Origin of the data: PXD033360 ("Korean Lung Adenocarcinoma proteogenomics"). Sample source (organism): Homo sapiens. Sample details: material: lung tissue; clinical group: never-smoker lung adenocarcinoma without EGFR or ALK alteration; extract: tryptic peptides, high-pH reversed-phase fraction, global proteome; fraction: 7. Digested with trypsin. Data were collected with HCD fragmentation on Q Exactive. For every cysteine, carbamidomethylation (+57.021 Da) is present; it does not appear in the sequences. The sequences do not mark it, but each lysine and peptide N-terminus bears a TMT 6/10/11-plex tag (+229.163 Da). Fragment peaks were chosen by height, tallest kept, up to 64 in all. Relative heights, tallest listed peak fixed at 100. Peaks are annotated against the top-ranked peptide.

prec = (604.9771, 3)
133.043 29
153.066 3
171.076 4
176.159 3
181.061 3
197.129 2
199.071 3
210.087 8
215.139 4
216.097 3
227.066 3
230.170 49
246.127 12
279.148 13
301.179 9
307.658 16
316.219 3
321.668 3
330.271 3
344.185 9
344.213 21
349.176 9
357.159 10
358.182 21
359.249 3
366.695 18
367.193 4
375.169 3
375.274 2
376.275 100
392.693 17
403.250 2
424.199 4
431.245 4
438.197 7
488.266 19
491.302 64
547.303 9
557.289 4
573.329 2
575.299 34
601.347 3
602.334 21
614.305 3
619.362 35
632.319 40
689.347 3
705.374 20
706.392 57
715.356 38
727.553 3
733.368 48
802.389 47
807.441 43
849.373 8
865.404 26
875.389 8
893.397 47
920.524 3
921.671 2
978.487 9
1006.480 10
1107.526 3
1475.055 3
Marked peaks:
376.275 → y(1)
491.302 → y(2)
619.362 → y(3)
706.392 → y(4)
807.441 → y(5)
920.524 → y(6)
344.213 → b(1)
431.245 → b(2)
488.266 → b(3)
575.299 → b(4)
632.319 → b(5)
733.368 → b(6)
893.397 → b(7)
1006.480 → b(8)
1107.526 → b(9)
359.249 → y(1)-NH3
601.347 → y(3)-H2O
602.334 → y(3)-NH3
301.179 → y(3)-H2O²⁺
557.289 → b(4)-H2O
614.305 → b(5)-H2O
715.356 → b(6)-H2O
875.389 → b(7)-H2O
316.219 → a(1)
403.250 → a(2)
547.303 → a(4)
705.374 → a(6)
865.404 → a(7)
978.487 → a(8)
197.129 → int(LT-H2O)
215.139 → int(LT)
216.097 → int(SQ)
357.159 → int(TCL-H2O)
375.169 → int(TCL)
133.043 → Imm-C(cam)
230.170 → intact tag
Suggested sequence: NSGSGTCLTSQDK (very strong)
Mods: only the fixed ones; Elemental formula: C67[13C]8H127N19[15N]2O28S; Calculated mass: 1811.9089 Da; Bonds covered: 12 of 12; Organism: Homo sapiens